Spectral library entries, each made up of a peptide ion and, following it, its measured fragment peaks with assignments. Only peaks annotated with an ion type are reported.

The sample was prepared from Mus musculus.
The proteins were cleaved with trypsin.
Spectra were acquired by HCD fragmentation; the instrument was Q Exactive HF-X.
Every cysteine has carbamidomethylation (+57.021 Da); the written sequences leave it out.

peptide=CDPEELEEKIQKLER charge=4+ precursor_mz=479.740
(133.043,398) a1
(175.119,687) y1
(199.107,606) int. PE-CO
(227.102,767) int. PE
(248.069,233) a2
(259.092,187) int. EE
(276.064,825) b2
(304.161,357) y2
(356.144,1000) int. PEE
(373.117,231) b3
(393.742,210) y6²⁺
(417.244,679) y3
(457.791,381) y7²⁺
(502.157,315) b4
(513.309,416) y8-H2O²⁺
(522.313,549) y8²⁺
(545.339,723) y4
(547.631,581) y13³⁺
(577.828,912) y9-H2O²⁺
(586.835,722) y9²⁺
(631.200,442) b5
(643.378,531) y10²⁺
(656.375,212) y5-NH3
(673.398,1000) y5
(698.893,256) y11-H2O²⁺
(699.393,323) y11-H2O²⁺+i
(707.897,415) y11²⁺
(763.411,180) y12-H2O²⁺
(763.914,212) y12-H2O²⁺+i
(772.417,335) y12²⁺
(772.918,514) y12²⁺+i
(786.482,740) y6
Chance of being right: 0.99

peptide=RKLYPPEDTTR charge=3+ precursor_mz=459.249
(136.076,230) imm(Y)
(157.108,51) y1-H2O
(175.119,149) y1
(190.642,59) b3-H2O²⁺
(268.178,50) b2-NH3
(272.171,139) b4-H2O²⁺
(276.167,43) y2
(281.179,42) b4²⁺
(285.203,27) b2
(329.705,250) b5²⁺
(359.672,151) y6²⁺
(370.292,78) a3
(377.213,278) y3
(398.289,73) b3
(408.198,377) y7²⁺
(492.241,268) y4
(533.356,405) a4
(561.351,419) b4
(621.283,243) y5
(658.407,51) b5
(718.336,1000) y6
(815.387,132) y7
Chance of being right: 0.99